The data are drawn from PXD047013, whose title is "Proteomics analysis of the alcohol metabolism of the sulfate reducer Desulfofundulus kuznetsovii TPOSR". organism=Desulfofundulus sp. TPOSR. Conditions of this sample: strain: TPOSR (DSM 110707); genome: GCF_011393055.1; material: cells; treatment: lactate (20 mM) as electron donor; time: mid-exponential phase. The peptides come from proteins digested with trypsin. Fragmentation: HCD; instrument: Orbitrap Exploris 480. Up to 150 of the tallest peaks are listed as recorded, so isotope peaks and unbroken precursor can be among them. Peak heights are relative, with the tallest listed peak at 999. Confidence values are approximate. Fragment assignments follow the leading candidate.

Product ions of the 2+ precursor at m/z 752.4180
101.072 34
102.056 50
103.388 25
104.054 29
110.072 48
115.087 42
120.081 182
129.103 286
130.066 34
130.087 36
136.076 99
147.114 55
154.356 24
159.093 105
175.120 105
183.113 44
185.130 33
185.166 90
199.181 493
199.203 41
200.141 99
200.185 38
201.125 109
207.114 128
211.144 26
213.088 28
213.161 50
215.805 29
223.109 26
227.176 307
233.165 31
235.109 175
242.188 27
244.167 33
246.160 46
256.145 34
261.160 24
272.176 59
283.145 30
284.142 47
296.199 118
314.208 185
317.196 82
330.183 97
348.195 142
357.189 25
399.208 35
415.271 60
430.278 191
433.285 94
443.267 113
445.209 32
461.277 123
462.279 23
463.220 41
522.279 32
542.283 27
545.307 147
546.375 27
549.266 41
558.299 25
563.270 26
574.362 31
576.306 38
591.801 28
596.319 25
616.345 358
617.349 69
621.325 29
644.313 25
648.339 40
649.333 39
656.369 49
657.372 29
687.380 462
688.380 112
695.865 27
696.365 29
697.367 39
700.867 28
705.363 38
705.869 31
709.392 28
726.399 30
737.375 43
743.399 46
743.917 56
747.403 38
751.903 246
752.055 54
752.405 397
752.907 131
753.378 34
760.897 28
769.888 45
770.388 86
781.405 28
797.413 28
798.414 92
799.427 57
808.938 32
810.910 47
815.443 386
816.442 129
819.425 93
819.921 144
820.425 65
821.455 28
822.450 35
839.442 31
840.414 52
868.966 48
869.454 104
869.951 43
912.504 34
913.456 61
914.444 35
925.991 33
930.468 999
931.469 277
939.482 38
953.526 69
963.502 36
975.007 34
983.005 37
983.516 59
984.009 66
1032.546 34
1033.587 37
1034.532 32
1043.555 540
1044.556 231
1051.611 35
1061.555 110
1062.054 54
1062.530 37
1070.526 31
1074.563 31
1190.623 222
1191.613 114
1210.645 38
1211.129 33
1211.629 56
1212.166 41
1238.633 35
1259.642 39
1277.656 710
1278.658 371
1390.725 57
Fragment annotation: 175.120 -> y_1 | 246.160 -> y_2 | 317.196 -> y_3 | 430.278 -> y_4 | 545.307 -> y_5 | 616.345 -> y_6 | 687.380 -> y_7 | 815.443 -> y_8 | 930.468 -> y_9 | 1043.555 -> y_10 | 522.279 -> y_10(2+) | 1190.623 -> y_11 | 1277.656 -> y_12 | 1390.725 -> y_13 | 695.865 -> y_13(2+) | 227.176 -> b_2 | 314.208 -> b_3 | 461.277 -> b_4 | 574.362 -> b_5 | 1074.563 -> b_10 | 798.414 -> y_8-NH3 | 913.456 -> y_9-NH3 | 1259.642 -> y_12-H2O | 296.199 -> b_3-H2O | 443.267 -> b_4-H2O | 799.427 -> b_7-H2O | 199.181 -> a_2 | 433.285 -> a_4 | 743.399 -> parent-H2O(2+) | 183.113 -> internal LS-H2O | 185.130 -> internal LA | 201.125 -> internal LS | 207.114 -> internal SF-CO | 233.165 -> internal FL-CO | 235.109 -> internal SF | 261.160 -> internal FL | 330.183 -> internal LSF-H2O | 348.195 -> internal LSF | 463.220 -> internal SFLD | 101.072 -> Imm-Q | 120.081 -> Imm-F | 200.185 -> a_2 M+1 | 462.279 -> b_4 M+1 | 617.349 -> y_6 M+1 | 688.380 -> y_7 M+1 | 696.365 -> y_13(2+) M+1 | 816.442 -> y_8 M+1 | 931.469 -> y_9 M+1 | 1044.556 -> y_10 M+1 | 1278.658 -> y_12 M+1
Top candidate: ILSFLDQAADLAAR - 99%
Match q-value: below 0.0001; Protein: Carbon-nitrogen hydrolase family protein (GFC01_06430, A0A6N7IPE7); Protein positions: 313-326; Order not fixed by the main ion series: none